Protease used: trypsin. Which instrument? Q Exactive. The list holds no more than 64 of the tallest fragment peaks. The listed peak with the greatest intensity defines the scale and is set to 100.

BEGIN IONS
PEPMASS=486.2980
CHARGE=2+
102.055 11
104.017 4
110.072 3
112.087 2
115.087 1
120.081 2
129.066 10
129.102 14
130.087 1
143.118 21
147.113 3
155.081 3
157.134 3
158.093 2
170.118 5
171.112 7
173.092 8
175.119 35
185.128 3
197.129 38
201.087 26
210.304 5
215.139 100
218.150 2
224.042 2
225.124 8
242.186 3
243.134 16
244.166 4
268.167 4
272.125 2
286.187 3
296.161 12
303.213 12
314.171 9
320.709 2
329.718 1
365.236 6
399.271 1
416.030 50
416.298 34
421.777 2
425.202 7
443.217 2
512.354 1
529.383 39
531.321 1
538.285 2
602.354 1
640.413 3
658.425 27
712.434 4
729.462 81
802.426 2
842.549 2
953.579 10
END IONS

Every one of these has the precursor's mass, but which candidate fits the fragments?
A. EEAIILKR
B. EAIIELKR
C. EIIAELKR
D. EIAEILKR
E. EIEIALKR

Choice D (EIAEILKR). Compare the matched b and y ions: 7 for A, 9 for B, 8 for C, 13 for D and 9 for E.

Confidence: 99%
Fragment matches: a1 at 102.055; imm. R-NH3 at 112.087; internal IA-CO at 157.134; y1-NH3 at 158.093; internal AE-CO at 173.092; y1 at 175.119; internal IA at 185.128; internal AE at 201.087; a2 at 215.139; b2-H2O at 225.124; internal LK at 242.186; b2 at 243.134; y2-NH3 at 286.187; b3-H2O at 296.161; y2 at 303.213; b3 at 314.171; y5-H2O^2 at 320.709; y5^2 at 329.718; y6^2 at 365.236; y3-NH3 at 399.271; y3 at 416.298; y7^2 at 421.777; b4-H2O at 425.202; b4 at 443.217; y4-NH3 at 512.354; y4 at 529.383; b5-H2O at 538.285; y5-H2O at 640.413; y5 at 658.425; y6-NH3 at 712.434; y6 at 729.462; y7 at 842.549